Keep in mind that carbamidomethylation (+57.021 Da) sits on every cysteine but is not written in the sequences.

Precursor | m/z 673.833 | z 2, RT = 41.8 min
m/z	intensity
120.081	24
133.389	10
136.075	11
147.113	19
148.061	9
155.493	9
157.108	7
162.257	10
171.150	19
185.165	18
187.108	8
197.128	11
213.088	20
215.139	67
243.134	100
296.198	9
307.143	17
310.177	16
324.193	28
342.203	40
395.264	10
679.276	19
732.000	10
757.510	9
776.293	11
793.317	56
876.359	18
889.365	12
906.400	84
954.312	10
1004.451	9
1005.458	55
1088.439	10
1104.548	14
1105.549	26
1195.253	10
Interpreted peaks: 147.113 (y1) | 307.143 (y2) | 679.276 (y5) | 793.317 (y6) | 906.400 (y7) | 1005.458 (y8) | 1104.548 (y9) | 243.134 (b2) | 342.203 (b3) | 776.293 (y6-NH3) | 889.365 (y7-NH3) | 324.193 (b3-H2O) | 215.139 (a2)
Candidate: ELVVLNNEECK (very high, 99%)
Mods: only the fixed ones
Elemental formula: C56H95N15O21S
Share of listed intensity explained: 64%
Cleavages seen: 7 of 10
From protein: Cytosine deaminase (AO090003000802, Q2UKH9)
Position in protein: 118-128
Neutral mass: 1345.651 Da

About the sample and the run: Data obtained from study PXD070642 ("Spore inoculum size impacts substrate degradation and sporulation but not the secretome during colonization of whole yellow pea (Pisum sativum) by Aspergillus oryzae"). Species listed for the study: Lathyrus oleraceus and Aspergillus oryzae RIB40. Proteins were digested with trypsin. Mass spectrometer used: Orbitrap Exploris 480.